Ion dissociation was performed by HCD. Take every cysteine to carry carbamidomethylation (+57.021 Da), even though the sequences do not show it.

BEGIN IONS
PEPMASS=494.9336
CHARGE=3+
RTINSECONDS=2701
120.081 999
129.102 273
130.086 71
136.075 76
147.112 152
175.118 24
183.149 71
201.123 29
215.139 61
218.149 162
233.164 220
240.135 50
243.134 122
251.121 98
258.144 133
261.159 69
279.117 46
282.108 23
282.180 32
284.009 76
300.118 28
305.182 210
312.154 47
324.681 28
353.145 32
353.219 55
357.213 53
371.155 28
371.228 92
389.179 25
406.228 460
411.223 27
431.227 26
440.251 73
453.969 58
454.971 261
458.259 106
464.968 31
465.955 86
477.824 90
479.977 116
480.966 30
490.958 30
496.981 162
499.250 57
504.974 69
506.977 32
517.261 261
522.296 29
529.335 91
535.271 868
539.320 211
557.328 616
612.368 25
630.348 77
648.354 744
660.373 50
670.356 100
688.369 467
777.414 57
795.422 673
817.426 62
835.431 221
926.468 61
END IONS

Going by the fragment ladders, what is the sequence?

Since the precursor at m/z 494.9336 has charge 3+, its neutral mass is 1481.779 Da.

The y-ion series, read from the C-terminus, with a start of 19.018 (water plus a proton):
y1 147.112: +128.094 = K
y2 218.149: +71.037 = A
y3 305.182: +87.033 = S
y4 406.228: +101.046 = T
y5 535.271: +129.043 = E
y6 648.354: +113.083 = L/I
y7 795.422: +147.068 = F
y8 926.468: +131.046 = M
MH+ exceeds the last y ion by 556.32, corresponding to an unassigned stretch

b-ion ladder, read starting at the N-terminus, from a single proton (1.007):
b2 258.144: +257.137 = possibly E + K, or R + T
b3 371.228: +113.084 = L/I
b4 458.259: +87.031 = S
b5 557.328: +99.069 = V
b6 688.369: +131.041 = M
b7 835.431: +147.062 = F

From these steps alone: <257.137>LSVMFLETSAK. Each L may be isoleucine.

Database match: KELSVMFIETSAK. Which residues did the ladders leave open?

257.137: KE, 257.138 by calculation
Whole peptide: calculated 1481.780 Da, measured 1481.779.

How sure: confident, 99%
Marked peaks:
y_1: 147.11
y_2: 218.15
y_3: 305.18
y_4: 406.23
y_5: 535.27
y_6: 648.35
y_6++: 324.68
y_7: 795.42
y_8: 926.47
b_2: 258.14
b_3: 371.23
b_4: 458.26
b_5: 557.33
b_6: 688.37
b_7: 835.43
y_1-H2O: 129.10
y_1-NH3: 130.09
y_2-NH3: 201.12
y_5-H2O: 517.26
y_6-H2O: 630.35
y_7-H2O: 777.41
b_2-H2O: 240.14
b_3-H2O: 353.22
b_4-H2O: 440.25
b_5-H2O: 539.32
b_6-H2O: 670.36
b_7-H2O: 817.43
a_5: 529.34
a_6: 660.37
internal EL-CO: 215.14
internal FI-CO: 233.16
internal EL: 243.13
internal MF-CO: 251.12
internal FI: 261.16
internal MF: 279.12
Imm-F: 120.08